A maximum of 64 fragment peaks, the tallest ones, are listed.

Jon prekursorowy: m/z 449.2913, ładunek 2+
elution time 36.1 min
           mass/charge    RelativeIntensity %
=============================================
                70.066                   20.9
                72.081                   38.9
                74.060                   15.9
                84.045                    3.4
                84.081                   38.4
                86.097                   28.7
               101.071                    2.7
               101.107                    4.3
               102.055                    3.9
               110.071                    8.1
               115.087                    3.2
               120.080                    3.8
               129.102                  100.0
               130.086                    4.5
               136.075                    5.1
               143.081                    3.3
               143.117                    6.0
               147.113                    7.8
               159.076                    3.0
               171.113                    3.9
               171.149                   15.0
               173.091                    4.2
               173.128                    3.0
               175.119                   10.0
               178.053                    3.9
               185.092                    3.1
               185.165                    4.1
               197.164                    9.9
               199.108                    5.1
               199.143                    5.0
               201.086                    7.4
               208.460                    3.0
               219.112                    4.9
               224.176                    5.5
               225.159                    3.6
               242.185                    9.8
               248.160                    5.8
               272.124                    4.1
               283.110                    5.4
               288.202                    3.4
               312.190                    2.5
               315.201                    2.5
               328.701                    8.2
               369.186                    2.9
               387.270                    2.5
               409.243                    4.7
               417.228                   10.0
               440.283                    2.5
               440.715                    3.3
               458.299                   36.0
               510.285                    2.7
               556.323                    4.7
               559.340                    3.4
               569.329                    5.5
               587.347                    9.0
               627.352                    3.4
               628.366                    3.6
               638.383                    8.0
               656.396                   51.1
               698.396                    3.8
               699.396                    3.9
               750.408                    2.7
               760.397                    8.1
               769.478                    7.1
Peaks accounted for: imm. P 70.066, imm. T 74.060, imm. K-NH3 84.081, imm. L/I 86.097, a1 101.107, y1-H2O 129.102, y1-NH3 130.086, y1 147.113, b2-H2O 224.176, b2-NH3 225.159, b2 242.185, y2 248.160, internal LPT 312.190, y6^2 328.701, internal LPTP 409.243, b4 440.283, y4 458.299, y5 559.340, y6-H2O 638.383, y6 656.396, y7 769.478
What it could be:
1) KLPTPITK - 0.99
Modified residues: none | Elemental formula: C42H76N10O11 | Precursor mass error: -1.6 ppm | Intensity explained: 60% | Bond coverage: 6 of 7 | Source protein: YncI copper-binding domain-containing protein (RAM_00475, A0A9R0NQ68) | Species: Amycolatopsis mediterranei | Cleavage: one end was not made by the enzyme | Order not fixed by the main ion series: P5-I6

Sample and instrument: Taxon: Amycolatopsis mediterranei S699. Recorded for this sample: material: cells. Protease for the digest: trypsin. Acquired on Q Exactive.